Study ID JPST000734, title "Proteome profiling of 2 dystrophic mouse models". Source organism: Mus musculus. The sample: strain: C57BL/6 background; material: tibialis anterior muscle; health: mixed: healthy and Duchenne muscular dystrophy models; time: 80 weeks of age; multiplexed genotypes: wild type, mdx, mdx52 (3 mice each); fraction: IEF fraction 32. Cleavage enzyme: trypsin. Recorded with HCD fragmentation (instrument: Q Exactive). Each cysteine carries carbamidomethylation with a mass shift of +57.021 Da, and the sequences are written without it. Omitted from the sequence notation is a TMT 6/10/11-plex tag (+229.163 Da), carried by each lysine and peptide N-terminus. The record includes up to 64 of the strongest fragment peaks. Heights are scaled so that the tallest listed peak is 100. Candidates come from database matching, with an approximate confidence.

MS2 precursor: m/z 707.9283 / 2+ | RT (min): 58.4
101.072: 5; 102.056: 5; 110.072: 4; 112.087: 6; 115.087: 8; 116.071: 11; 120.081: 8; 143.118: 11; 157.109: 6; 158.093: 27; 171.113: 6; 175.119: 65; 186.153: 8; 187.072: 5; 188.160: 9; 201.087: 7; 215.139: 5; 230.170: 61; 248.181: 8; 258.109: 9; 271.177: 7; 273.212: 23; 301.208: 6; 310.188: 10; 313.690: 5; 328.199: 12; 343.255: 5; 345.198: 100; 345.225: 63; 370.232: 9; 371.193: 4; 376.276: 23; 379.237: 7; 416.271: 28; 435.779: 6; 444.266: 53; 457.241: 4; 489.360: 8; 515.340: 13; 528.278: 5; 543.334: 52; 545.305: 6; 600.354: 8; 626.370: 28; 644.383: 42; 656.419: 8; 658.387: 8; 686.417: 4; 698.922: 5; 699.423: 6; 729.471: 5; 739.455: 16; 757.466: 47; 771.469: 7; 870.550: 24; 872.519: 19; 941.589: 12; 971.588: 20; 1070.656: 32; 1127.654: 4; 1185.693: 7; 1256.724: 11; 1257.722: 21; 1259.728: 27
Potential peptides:
- DVVTLLAEGLR 99%
PTMs: only the fixed ones | Molecular formula: C60[13C]4H112N15[15N]O19 | Mass error: +1.9 ppm | Intensity explained: 77% | Bonds covered: 10 of 10 | From protein: Branched-chain alpha-ketoacid dehydrogenase kinase (Bckdk, O55028) | Location: 164-174 | Precursor neutral mass: 1413.842 Da | Order not shown by the fragments: none
Fragment assignments: 102.06 = Imm-E, 112.09 = Imm-R-NH3, 143.12 = internal-GL-CO, 157.11 = y_1-H2O, 158.09 = y_1-NH3, 171.11 = internal-GL, 175.12 = y_1, 187.07 = internal-EG, 201.09 = internal-AE, 215.14 = internal-TL, 230.17 = tag ion, 258.11 = internal-AEG, 271.18 = y_2-NH3, 328.20 = y_3-NH3, 345.20 = b_1, 345.23 = y_3, 371.19 = internal-LAEG, 416.27 = a_2, 444.27 = b_2, 457.24 = y_4-NH3, 515.34 = a_3, 528.28 = y_5-NH3, 543.33 = b_3, 545.31 = y_5, 626.37 = b_4-H2O, 644.38 = b_4, 658.39 = y_6, 698.92 = precursor-H2O²⁺, 699.42 = precursor-H2O²⁺+i, 729.47 = a_5, 739.46 = b_5-H2O, 757.47 = b_5, 771.47 = y_7, 870.55 = b_6, 872.52 = y_8, 941.59 = b_7, 971.59 = y_9, 1070.66 = y_10, 1127.65 = b_9